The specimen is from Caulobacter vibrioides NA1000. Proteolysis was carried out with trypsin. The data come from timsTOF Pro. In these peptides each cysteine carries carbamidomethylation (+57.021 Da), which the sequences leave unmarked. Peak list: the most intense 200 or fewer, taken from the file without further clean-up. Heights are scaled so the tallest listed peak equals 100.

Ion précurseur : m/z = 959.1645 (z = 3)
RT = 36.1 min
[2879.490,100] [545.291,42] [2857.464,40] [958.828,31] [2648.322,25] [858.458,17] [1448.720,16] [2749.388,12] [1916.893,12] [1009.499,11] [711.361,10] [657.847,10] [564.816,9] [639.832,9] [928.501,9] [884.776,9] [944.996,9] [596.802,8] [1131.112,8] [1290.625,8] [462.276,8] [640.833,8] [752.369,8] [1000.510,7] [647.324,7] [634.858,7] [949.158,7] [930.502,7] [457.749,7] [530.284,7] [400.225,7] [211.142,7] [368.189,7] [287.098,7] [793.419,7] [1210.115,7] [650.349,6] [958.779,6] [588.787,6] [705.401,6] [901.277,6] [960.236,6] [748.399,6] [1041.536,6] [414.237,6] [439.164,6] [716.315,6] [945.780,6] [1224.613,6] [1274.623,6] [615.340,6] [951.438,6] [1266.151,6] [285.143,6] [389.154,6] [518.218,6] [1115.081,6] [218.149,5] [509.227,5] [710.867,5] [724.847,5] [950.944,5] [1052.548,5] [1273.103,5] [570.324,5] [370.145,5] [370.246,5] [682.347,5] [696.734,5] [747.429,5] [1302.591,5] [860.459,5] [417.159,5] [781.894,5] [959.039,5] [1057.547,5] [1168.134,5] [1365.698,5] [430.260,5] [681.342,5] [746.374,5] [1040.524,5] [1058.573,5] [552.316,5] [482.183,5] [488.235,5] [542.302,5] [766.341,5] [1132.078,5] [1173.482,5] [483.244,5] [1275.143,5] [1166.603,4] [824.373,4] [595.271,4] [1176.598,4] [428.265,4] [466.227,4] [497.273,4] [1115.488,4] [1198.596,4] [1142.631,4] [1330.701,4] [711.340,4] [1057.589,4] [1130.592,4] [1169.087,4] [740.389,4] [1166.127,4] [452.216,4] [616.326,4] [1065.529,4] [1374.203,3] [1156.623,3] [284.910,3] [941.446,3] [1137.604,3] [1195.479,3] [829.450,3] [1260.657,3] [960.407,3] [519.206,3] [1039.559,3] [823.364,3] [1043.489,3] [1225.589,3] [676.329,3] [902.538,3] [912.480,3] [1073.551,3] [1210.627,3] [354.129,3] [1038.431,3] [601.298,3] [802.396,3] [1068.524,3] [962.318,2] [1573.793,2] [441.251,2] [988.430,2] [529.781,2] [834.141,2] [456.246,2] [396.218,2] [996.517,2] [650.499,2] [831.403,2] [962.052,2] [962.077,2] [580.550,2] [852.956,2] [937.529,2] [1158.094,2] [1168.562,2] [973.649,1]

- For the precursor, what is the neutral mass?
  2874.472 Da, which is the difference m/z − 1.00728 multiplied by 3.

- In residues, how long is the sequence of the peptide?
  Peptide length = 28 residues.

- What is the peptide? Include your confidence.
  KVTTN(deam)AEIAQVGTISANGDKEVGEMIAK
P(correct): 0.90

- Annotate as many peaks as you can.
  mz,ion
218.149,y(2)
462.276,y(4)
1176.598,y(11)
588.787,y(11)++
1290.625,y(12)
681.342,y(13)++
1448.720,y(14)
724.847,y(14)++
1009.499,y(20)++
1130.592,y(22)++
2648.322,y(26)
1374.203,y(27)++
430.260,b(4)
545.291,b(5)
616.326,b(6)
858.458,b(8)
1057.547,b(10)
1156.623,b(11)
657.847,b(13)++
793.419,b(16)++
1000.510,b(20)++
1273.103,b(25)++
1365.698,y(27)-NH3++
211.142,b(2)-NH3
912.480,b(9)-NH3
456.246,b(9)-H2O++
1040.524,b(10)-NH3
1198.596,b(24)-H2O++
287.098,int NGD
417.159,int TN(deam)AE
1041.536,b(10)-NH3 isotope

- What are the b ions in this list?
  b4, b5, b6, b8, b10, b11, b13, b16, b20 and b25.

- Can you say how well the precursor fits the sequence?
  Computed m/z 959.1621, giving +2.5 ppm error.

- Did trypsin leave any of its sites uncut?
  2; cleavage was missed after K1 and K20.

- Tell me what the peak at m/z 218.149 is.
  Ion: y(2). m/z: 218.149. Corresponds to the last 2 residues (AK), charge 1+.